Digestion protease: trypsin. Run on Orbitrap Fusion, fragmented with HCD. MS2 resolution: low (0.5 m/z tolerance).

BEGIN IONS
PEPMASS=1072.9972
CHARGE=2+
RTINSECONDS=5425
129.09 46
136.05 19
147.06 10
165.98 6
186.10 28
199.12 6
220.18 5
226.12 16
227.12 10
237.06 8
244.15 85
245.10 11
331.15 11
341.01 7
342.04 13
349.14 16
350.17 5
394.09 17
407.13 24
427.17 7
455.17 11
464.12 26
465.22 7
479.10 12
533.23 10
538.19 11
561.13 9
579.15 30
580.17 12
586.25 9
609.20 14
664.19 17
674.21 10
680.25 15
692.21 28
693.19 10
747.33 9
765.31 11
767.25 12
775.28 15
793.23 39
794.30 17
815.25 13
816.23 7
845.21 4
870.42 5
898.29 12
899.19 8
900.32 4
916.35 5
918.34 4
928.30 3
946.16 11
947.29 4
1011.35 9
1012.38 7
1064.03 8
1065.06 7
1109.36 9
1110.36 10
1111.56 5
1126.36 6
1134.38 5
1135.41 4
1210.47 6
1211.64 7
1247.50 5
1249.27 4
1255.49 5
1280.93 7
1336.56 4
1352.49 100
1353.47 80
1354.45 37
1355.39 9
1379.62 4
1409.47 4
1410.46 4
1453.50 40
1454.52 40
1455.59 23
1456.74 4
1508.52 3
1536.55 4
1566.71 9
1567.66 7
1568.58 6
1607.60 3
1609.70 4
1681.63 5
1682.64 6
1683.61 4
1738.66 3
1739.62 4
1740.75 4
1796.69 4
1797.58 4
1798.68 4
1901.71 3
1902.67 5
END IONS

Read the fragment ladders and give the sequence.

Precursor m/z 1072.9972, charge 2+, neutral mass 2143.980 Da.

The y-ion series, read from the C-terminus, with a start of 19.018 (water plus a proton):
y1 147.06: +128.04 = K/Q
y2 244.15: +97.09 = P
y3 407.13: +162.98 = Y
y4 538.19: +131.06 = M
y5 609.20: +71.01 = A
y6 680.25: +71.05 = A
y7 767.25: +87.00 = S
y8 898.29: +131.04 = M
y9 1011.35: +113.06 = L/I
y10 1126.36: +115.01 = D
y11 1255.49: +129.13 = E
y12 1352.49: +97.00 = P
y13 1453.50: +101.01 = T
y14 1566.71: +113.21 = L/I
y15 1681.63: +114.92 = D
y16 1796.69: +115.06 = D
Final y -> MH+: 348.30 = residues left unassigned

b ladder, read from the N-terminal end, beginning with a proton (1.007):
b2 186.10: +185.09 = tentatively A + N, or G + K/Q, order unknown
b3 349.14: +163.04 = Y
b4 464.12: +114.98 = D
b5 579.15: +115.03 = D
b6 692.21: +113.06 = L/I
b7 793.23: +101.02 = T
b 1134.38: +341.15 = residues left unassigned
b 1247.50: +113.12 = L/I
b 1536.55: +289.05 = tentatively C + W, order unknown
b 1607.60: +71.05 = A
b 1738.66: +131.06 = M
b 1901.71: +163.05 = Y
Gap between the last b ion and the whole peptide (MH+, less water): 225.27 = tentatively K/Q + P, order unknown

Partial sequence: [185.09 Da]YDDLTPEDLMSAAMYP(K/Q). L = Leu or Ile.

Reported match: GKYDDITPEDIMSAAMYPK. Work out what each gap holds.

- GK: calculated 185.116, observed 185.09
Total: 2143.981 Da calculated, 2143.980 Da from the precursor.

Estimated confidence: 99%
Peak labels:
y(1)-H2O+: 129.09
imm(Y): 136.05
y(1)+: 147.06
b(2)+: 186.10
y(2)-H2O+: 226.12
y(2)+: 244.15
b(3)-H2O+: 331.15
b(3)+: 349.14
b(3)+ isotope: 350.17
y(3)+: 407.13
b(4)+: 464.12
b(4)+ isotope: 465.22
y(4)+: 538.19
b(5)-H2O+: 561.13
b(5)+: 579.15
b(5)+ isotope: 580.17
y(5)+: 609.20
a(6)+: 664.19
b(6)-H2O+: 674.21
y(6)+: 680.25
b(6)+: 692.21
b(6)+ isotope: 693.19
a(7)+: 765.31
y(7)+: 767.25
b(7)-H2O+: 775.28
b(7)+: 793.23
b(7)+ isotope: 794.30
y(8)+: 898.29
y(8)+ isotope: 899.19
y(9)+: 1011.35
y(9)+ isotope: 1012.38
parent-H2O++: 1064.03
y(10)-NH3+: 1109.36
y(10)+: 1126.36
b(10)+: 1134.38
b(10)+ isotope: 1135.41
b(11)+: 1247.50
y(11)+: 1255.49
y(12)+: 1352.49
y(12)+ isotope: 1353.47
y(13)+: 1453.50
y(13)+ isotope: 1454.52
a(14)+: 1508.52
b(14)+: 1536.55
y(14)+: 1566.71
y(14)+ isotope: 1567.66
b(15)+: 1607.60
y(15)+: 1681.63
y(15)+ isotope: 1682.64
b(16)+: 1738.66
y(16)+: 1796.69
y(16)+ isotope: 1797.58
b(17)+: 1901.71